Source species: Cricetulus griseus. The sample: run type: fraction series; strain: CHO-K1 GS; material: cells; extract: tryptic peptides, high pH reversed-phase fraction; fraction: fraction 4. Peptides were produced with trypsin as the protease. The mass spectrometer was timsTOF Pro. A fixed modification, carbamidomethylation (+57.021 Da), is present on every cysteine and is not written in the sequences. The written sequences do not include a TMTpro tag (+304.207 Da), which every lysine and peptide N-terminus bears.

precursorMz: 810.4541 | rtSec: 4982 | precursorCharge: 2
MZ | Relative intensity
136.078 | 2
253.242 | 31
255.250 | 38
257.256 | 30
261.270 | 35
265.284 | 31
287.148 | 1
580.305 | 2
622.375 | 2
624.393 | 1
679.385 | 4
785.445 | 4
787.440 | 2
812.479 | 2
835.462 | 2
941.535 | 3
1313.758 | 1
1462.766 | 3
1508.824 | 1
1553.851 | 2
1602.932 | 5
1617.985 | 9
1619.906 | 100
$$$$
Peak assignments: 580.305 is b3 | 622.375 is y3 | 785.445 is y4 | 835.462 is b6 | 941.535 is y6 | 1619.906 is p
Candidates, best first:
1. GSMVGVYNGK 90%
Error: -3.8 ppm; Share of listed intensity explained: 36%; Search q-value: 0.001; Specificity: one end was not made by the enzyme